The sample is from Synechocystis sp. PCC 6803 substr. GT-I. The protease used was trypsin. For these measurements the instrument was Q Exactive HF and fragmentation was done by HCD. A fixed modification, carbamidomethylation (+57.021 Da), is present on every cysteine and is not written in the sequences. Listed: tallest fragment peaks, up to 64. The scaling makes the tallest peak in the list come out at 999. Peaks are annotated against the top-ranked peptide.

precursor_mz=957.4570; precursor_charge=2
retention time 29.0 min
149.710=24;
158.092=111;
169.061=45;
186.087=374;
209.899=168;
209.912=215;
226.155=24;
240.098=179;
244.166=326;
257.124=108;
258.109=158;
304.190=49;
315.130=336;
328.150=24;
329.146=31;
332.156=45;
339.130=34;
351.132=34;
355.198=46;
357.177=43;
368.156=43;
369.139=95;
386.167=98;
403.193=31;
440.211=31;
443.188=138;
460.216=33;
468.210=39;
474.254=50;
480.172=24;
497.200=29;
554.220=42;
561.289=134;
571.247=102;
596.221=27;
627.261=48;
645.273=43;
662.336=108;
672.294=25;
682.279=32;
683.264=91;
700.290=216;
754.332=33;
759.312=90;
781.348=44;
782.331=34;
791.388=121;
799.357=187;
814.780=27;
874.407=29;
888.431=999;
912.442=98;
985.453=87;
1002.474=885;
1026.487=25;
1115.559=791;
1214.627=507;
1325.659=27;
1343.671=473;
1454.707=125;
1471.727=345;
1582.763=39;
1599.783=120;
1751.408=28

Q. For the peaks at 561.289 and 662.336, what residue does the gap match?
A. Delta = 101.047; match: threonine (T) (residue mass 101.048).

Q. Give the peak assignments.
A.
244.166,y2 +PK
474.254,y4 +TE
561.289,y5 +S
662.336,y6 +T
888.431,y8 +PE
1002.474,y9 +N
1115.559,y10 +I
1214.627,y11 +V
1343.671,y12 +E
1471.727,y13 +Q
1599.783,y14 +Q
186.087,b2 +NA
315.130,b3 +E
443.188,b4 +Q
571.247,b5 +Q
700.290,b6 +E
799.357,b7 +V
912.442,b8 +I
1026.487,b9 +N
226.155,y2-H2O
355.198,y3-H2O
985.453,y9-NH3
1325.659,y12-H2O
1454.707,y13-NH3
1582.763,y14-NH3
169.061,b2-NH3
554.220,b5-NH3
682.279,b6-H2O
683.264,b6-NH3
781.348,b7-H2O
782.331,b7-NH3
158.092,a2
672.294,a6
240.098,int(EQ-H2O)
257.124,int(QQ)
258.109,int(EQ)
328.150,int(PET)
329.146,int(AEQ)
357.177,int(QEV)
368.156,int(EQQ-H2O)
386.167,int(EQQ)
645.273,int(PETSTE)

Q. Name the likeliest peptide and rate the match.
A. NAEQQEVINPETSTEPK 0.99